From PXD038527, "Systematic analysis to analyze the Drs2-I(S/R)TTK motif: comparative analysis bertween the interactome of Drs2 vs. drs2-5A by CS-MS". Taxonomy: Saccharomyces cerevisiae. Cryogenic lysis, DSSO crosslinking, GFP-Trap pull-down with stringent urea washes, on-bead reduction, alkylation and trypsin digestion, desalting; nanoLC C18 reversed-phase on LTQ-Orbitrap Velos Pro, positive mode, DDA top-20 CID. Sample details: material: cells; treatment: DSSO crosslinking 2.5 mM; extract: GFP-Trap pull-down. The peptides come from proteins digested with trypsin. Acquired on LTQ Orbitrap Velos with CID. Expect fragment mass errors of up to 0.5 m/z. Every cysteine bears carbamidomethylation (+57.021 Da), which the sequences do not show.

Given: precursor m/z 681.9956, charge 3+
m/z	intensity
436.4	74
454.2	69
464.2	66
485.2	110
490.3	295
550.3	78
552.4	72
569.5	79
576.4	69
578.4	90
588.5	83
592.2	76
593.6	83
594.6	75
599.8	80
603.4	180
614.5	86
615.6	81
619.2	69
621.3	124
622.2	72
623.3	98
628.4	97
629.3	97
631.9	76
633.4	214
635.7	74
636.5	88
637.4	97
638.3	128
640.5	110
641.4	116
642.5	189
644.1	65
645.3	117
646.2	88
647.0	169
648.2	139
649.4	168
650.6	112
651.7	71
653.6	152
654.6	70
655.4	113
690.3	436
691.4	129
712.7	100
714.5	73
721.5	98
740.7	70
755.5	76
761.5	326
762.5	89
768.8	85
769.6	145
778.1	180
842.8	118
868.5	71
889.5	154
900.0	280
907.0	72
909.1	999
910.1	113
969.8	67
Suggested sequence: KVPN(+0.98)NWQTGEQASLEEGR
Confidence: 0.45
Also possible: KVPNN(+0.98)WQTGEQASLEEGR, 0.40; KVPNNWQ(+0.98)TGEQASLEEGR, 0.10
Protein: Protein EMP47 (EMP47, P43555)
Position in protein: 54-71
Ions assigned (best match): 490.3 y4, 603.4 y5, 690.3 y6, 761.5 y7, 889.5 y8, 909.1 y16²⁺, 868.5 b7, 485.2 b8²⁺, 578.4 b10²⁺, 642.5 b11²⁺, 721.5 b13²⁺, 778.1 b14²⁺, 907.0 b16²⁺, 691.4 y6 M+1, 762.5 y7 M+1